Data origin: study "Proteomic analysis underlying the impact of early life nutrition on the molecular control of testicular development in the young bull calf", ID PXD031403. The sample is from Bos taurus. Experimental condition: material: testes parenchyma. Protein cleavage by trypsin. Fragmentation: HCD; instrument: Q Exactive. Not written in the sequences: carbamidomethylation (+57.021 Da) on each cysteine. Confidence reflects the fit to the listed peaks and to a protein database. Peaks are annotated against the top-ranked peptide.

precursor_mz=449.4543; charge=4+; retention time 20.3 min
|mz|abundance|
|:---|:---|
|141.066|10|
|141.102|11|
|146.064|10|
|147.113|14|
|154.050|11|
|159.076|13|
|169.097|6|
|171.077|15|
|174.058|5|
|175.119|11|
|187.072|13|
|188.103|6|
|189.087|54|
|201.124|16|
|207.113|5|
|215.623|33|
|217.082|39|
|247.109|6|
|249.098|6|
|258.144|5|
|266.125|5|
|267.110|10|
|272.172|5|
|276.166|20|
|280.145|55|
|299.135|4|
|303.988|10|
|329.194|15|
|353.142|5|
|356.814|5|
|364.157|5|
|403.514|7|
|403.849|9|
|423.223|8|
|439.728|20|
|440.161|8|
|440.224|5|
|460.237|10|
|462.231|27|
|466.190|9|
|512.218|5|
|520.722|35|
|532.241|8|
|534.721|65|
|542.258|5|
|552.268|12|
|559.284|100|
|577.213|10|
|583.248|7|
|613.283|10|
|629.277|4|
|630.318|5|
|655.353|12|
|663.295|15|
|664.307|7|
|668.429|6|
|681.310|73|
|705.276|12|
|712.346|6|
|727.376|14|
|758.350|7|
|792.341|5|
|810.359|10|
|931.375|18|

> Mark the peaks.
141.102 internal PA-CO; 146.064 a1; 159.076 internal GE-CO; 169.097 internal PA; 174.058 b1; 175.119 y1; 187.072 internal GE; 249.098 internal EH-H2O; 266.125 internal HQ; 267.110 internal EH; 276.166 y2; 280.145 y5++; 353.142 b5++; 356.814 b8+++; 440.161 b3; 462.231 y4; 466.190 b7++; 534.721 b8++; 542.258 y5-NH3; 559.284 y5; 577.213 b4; 583.248 b9++; 630.318 y6; 705.276 b5; 727.376 y7; 931.375 b7

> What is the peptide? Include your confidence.
* [+42.0106]-MEHHQPEHPAPGETR | 0.99

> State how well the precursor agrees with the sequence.
Theoretical m/z = 449.4549, thus error = -1.3 ppm.

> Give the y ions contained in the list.
y1, y2, y4, y5, y6 and y7.

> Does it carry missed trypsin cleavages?
None.

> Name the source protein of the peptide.
Ubiquitin carboxyl-terminal hydrolase MINDY-1 (MINDY1, Q2KJ22), residues 1 to 15.